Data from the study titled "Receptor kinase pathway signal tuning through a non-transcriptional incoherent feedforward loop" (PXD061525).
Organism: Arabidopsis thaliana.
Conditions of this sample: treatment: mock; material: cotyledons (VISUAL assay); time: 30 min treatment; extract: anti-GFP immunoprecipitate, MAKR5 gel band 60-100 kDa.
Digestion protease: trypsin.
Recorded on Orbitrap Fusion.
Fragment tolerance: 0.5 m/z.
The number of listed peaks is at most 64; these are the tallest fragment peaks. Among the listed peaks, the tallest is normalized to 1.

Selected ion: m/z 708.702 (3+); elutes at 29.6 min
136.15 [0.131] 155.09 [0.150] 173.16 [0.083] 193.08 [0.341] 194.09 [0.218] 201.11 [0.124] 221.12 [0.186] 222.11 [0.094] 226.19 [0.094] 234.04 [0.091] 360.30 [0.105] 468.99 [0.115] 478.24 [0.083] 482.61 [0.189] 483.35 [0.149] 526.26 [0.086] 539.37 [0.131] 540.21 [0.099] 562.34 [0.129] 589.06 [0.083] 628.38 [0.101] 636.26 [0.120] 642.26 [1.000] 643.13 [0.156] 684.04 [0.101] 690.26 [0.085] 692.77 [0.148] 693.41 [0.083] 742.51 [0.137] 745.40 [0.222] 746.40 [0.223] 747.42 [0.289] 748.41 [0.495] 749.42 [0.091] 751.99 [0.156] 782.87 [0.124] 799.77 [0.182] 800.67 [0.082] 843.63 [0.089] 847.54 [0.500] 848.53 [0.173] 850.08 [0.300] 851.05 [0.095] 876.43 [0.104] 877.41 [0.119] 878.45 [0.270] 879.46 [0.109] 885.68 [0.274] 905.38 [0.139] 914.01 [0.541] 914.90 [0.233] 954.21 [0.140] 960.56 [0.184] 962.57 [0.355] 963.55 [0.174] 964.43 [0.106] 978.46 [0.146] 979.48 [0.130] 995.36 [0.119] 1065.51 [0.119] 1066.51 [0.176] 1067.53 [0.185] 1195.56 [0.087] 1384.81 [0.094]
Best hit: LSPGATNVETGHIVWSDGKR (very high, 99%)
Explained intensity: 45%; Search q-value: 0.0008; Precursor neutral mass: 2123.084 Da
Peaks accounted for:
360.30 → y(3) +GKR
562.34 → y(5) +SD
748.41 → y(6) +W
847.54 → y(7) +V
960.56 → y(8) +I
628.38 → y(11) 2+ +TGH
1384.81 → y(12) +E
692.77 → y(12) 2+
742.51 → y(13) 2+ +V
799.77 → y(14) 2+ +N
850.08 → y(15) 2+ +T
885.68 → y(16) 2+ +A
914.01 → y(17) 2+ +G
962.57 → y(18) 2+ +P
642.26 → y(18) 3+
201.11 → b(2) +LS
684.04 → y(12)-H2O 2+
173.16 → a(2)
749.42 → y(6) iso1
848.53 → y(7) iso1